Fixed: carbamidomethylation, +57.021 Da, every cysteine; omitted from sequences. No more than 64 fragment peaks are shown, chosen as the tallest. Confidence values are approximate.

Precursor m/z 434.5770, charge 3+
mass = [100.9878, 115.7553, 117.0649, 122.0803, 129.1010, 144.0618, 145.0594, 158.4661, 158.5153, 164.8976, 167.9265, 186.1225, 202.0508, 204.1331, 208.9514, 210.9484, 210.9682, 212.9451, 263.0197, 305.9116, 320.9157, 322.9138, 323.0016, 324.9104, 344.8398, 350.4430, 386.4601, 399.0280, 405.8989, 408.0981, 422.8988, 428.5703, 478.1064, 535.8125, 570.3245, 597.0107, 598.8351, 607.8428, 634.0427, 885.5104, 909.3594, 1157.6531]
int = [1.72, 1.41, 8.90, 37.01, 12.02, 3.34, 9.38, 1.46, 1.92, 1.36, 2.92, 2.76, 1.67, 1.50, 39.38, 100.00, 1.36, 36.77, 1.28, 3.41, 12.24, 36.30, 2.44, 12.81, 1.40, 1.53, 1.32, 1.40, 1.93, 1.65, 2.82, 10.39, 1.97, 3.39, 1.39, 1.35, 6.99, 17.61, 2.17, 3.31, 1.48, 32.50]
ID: SGSGKPNKDKVGK
Confidence: good, 90%
Competing matches: none
Mass error: -0.6 ppm
Protein: Large ribosomal subunit protein uL11 (rplK, P0A7J9)
Residues: 88-100
Residues whose order the peaks leave open: G4-K5, P6-V11, G12-K13
Fragment matches:
mz,ion
204.1331,y2
885.5104,y8
535.8125,y10^2+
1157.6531,y11
607.8428,y12^2+
145.0594,b2
129.1010,y1-H2O
186.1225,y2-H2O
570.3245,y11-H2O^2+
598.8351,y12-H2O^2+
117.0649,a2
428.5703,precursor-H2O^3+

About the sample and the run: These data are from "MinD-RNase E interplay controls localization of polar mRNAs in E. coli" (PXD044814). Species: Escherichia coli. Experimental condition: strain: chi1488 (minicell-producing); material: minicells (cell poles); extract: anti-GFP pull-down of MS2-GFP-bound RNA, on-bead tryptic digest. The proteins underwent trypsin digestion. Which instrument? Q Exactive Plus. Multiply charged fragments may be listed at their singly charged m/z, since the data were charge-deconvoluted.